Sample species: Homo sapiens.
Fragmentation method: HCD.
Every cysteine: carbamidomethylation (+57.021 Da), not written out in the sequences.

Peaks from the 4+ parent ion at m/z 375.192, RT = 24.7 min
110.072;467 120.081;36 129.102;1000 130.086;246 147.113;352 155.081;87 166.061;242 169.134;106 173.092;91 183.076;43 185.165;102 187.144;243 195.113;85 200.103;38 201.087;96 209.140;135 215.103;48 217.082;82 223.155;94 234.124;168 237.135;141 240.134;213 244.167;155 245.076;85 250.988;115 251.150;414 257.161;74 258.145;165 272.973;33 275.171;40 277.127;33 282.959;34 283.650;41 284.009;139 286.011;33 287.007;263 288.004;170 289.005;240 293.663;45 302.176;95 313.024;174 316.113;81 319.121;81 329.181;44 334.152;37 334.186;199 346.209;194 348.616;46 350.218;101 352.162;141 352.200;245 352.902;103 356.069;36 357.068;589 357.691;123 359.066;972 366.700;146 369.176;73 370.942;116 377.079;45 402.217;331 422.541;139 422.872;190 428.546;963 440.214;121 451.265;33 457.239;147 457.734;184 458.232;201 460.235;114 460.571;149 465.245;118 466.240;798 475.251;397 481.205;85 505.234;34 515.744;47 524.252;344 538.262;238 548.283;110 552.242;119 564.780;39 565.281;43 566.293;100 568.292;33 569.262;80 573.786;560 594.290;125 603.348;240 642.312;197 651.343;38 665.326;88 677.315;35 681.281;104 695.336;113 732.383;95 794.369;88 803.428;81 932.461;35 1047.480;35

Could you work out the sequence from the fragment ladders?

The precursor appears at m/z 375.192 with charge 4+; its neutral mass is 1496.739 Da.

y ladder as read from the C-terminus, with water plus a proton (19.018) as the base:
y1 147.113: +128.095 = K
y2 275.171: +128.058 = Q
y3 346.209: +71.038 = A
y4 475.251: +129.042 = E
y5 603.348: +128.097 = K
y6 732.383: +129.035 = E
y7 803.428: +71.045 = A
y8 932.461: +129.033 = E
End of the y ladder to MH+: 565.29 = an unread stretch

From a start of one proton (1.007), the b ions read from the N-terminal end:
b 352.200: +351.193 = an unread stretch
b 451.265: +99.065 = V
b 566.293: +115.028 = D
b 695.336: +129.043 = E

Reading, N- to C-terminus: [gap 351.193]VDEAEKEAQK (unresolved stretches are given as masses).

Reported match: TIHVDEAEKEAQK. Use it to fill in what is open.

- TIH: calculated 351.191, observed 351.193
The whole peptide comes to 1496.747 Da, against 1496.739 measured.

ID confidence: firm, 99%
Annotated peaks:
129.102 → y1-H2O+
428.546 → y11+++
466.240 → y12+++
573.786 → y10++
110.072 → imm H
251.150 → int. IH
475.251 → y4+
147.113 → y1+
524.252 → y9++
402.217 → y7++
130.086 → y1-NH3+
352.200 → b3+
187.144 → a2+
603.348 → y5+
458.232 → y8-H2O++ 13C
334.186 → b3-H2O+
642.312 → y11++
346.209 → y3+
457.734 → y8-H2O++
258.145 → y2-NH3+
457.239 → y4-H2O+
366.700 → y6++
237.135 → int. HV
352.162 → int. HVD
209.140 → int. HV-CO
357.691 → y6-H2O++
465.245 → int. IHVD
370.942 → parent-NH3++++
695.336 → b6+
548.283 → b5-H2O+
350.218 → int. IHV
566.293 → b5+
201.087 → int. EA
302.176 → y5++
732.383 → y6+
223.155 → int. IH-CO
173.092 → int. EA-CO
481.205 → int. HVDE
245.076 → int. DE
217.082 → int. DE-CO
803.428 → y7+
316.113 → int. DEA
257.161 → y2-H2O+
215.103 → int. VD
293.663 → y5-NH3++
329.181 → y3-NH3+
183.076 → int. EA-H2O
565.281 → y10-H2O++ 13C
283.650 → b5++
275.171 → y2+
564.780 → y10-H2O++
200.103 → int. AQ
932.461 → y8+
451.265 → b4+